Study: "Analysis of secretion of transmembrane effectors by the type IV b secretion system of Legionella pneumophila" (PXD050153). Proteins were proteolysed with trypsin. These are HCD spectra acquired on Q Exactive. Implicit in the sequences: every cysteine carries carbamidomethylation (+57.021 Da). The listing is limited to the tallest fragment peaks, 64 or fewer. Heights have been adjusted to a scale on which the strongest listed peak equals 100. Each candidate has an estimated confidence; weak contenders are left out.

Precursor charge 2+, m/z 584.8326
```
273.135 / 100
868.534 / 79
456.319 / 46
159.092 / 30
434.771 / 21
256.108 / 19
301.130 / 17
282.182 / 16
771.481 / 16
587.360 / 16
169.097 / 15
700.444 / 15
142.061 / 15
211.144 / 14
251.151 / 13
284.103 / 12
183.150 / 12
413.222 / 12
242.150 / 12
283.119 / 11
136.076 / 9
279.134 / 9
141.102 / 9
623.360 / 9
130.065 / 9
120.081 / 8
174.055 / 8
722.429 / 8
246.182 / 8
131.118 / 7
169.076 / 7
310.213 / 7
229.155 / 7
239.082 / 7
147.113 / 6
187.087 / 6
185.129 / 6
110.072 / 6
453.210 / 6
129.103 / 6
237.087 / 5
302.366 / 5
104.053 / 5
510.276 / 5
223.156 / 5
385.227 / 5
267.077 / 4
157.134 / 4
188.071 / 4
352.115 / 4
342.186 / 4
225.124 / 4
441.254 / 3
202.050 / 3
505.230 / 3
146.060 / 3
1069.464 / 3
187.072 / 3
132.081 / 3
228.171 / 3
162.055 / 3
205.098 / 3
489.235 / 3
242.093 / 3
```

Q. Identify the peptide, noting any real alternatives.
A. NWPAIMPIVK (prob. 0.99)

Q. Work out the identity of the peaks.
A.
ion	m/z
y1	147.11
y2	246.18
y4	456.32
y5	587.36
y6	700.44
y7	771.48
y8	868.53
y8++	434.77
b2	301.13
y1-H2O	129.10
y2-H2O	228.17
y2-NH3	229.16
b2-H2O	283.12
b2-NH3	284.10
a2	273.14
int PA-CO	141.10
int AI-CO	157.13
int PA	169.10
int PI-CO	183.15
int AI	185.13
int PI	211.14
int PAI	282.18
int PIV	310.21
int IMP	342.19
int PAIM	413.22
int MPIV	441.25
int PAIMP	510.28
int PAIMPI	623.36
imm. M	104.05
imm. W	159.09